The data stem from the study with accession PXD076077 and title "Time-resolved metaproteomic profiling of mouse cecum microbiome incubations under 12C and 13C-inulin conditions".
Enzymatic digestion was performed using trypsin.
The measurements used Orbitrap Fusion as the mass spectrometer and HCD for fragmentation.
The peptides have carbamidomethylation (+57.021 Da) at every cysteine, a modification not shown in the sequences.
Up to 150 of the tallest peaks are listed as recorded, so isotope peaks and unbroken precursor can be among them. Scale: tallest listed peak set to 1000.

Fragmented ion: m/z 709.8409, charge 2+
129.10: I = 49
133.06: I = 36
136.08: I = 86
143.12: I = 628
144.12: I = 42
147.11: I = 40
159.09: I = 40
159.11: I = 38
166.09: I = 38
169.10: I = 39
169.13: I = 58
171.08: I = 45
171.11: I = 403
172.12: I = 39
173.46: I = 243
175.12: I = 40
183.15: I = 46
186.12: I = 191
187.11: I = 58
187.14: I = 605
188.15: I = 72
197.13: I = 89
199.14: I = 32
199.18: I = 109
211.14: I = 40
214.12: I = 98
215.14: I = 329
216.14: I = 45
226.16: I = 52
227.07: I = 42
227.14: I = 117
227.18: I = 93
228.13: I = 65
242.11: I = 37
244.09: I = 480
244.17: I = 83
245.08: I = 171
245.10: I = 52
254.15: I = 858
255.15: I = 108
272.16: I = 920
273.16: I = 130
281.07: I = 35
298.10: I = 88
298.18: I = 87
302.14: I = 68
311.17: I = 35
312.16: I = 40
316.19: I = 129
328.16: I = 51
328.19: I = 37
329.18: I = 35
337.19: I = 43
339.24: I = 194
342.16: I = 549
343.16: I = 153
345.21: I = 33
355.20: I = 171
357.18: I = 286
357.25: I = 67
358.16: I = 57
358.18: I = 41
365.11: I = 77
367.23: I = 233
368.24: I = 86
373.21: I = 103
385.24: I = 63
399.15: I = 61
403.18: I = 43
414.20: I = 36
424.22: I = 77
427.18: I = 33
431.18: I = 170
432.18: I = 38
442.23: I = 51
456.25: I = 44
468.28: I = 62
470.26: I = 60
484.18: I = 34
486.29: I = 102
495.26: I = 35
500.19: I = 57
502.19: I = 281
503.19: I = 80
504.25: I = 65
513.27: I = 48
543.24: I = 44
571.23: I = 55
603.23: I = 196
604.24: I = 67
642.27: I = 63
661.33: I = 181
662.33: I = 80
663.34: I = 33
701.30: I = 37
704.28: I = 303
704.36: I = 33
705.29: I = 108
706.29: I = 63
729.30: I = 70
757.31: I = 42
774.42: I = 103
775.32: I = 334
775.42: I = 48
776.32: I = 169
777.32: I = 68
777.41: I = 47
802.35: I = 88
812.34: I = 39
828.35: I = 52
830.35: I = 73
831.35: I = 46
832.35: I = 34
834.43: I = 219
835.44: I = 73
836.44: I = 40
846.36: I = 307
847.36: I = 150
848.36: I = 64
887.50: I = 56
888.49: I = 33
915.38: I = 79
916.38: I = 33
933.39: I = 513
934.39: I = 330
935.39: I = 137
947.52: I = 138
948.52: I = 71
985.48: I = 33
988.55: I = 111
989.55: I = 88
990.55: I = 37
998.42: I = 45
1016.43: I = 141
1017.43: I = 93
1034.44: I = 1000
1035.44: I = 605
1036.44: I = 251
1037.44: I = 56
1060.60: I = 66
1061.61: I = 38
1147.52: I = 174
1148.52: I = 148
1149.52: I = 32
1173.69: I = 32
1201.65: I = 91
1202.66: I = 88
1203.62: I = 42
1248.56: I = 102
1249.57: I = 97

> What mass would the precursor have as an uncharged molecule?
1417.667 Da, found by subtracting 1.00728 from the m/z and multiplying the difference by 2.

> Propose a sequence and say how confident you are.
GITITSAATTCHW (confidence 0.99)

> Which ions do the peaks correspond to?
342.16 y2; 502.19 y3; 603.23 y4; 704.28 y5; 775.32 y6; 846.36 y7; 933.39 y8; 1034.44 y9; 1147.52 y10; 1248.56 y11; 171.11 b2; 272.16 b3; 385.24 b4; 486.29 b5; 484.18 y3-H2O; 757.31 y6-H2O; 828.35 y7-H2O; 915.38 y8-H2O; 1016.43 y9-H2O; 254.15 b3-H2O; 367.23 b4-H2O; 468.28 b5-H2O; 143.12 a2; 244.17 a3; 357.25 a4; 187.14 internal IT-CO; 197.13 internal IT-H2O; 215.14 internal IT; 298.10 internal CH; 298.18 internal TIT-H2O; 316.19 internal TIT; 373.21 internal ITSA; 399.15 internal TCH; 500.19 internal TTCH; 159.09 Imm-W; 144.12 a2 13C; 172.12 b2 13C; 188.15 internal IT-CO 13C; 216.14 internal IT 13C; 255.15 b3-H2O 13C; 273.16 b3 13C; 343.16 y2 13C; 368.24 b4-H2O 13C; 503.19 y3 13C; 604.24 y4 13C; 705.29 y5 13C; 706.29 y5 13C2; 776.32 y6 13C; 777.32 y6 13C2; 847.36 y7 13C; 848.36 y7 13C2; 916.38 y8-H2O 13C; 934.39 y8 13C; 935.39 y8 13C2; 1017.43 y9-H2O 13C; 1035.44 y9 13C; 1036.44 y9 13C2; 1037.44 y9 13C3; 1148.52 y10 13C; 1249.57 y11 13C

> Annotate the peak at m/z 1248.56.
The annotation at m/z 1248.56 is y11, which stands for the last 11 residues (TITSAATTCHW), charge 1+.

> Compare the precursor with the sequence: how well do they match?
The m/z calculates to 709.8403, so the error is +0.9 ppm.

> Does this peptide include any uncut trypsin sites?
Zero.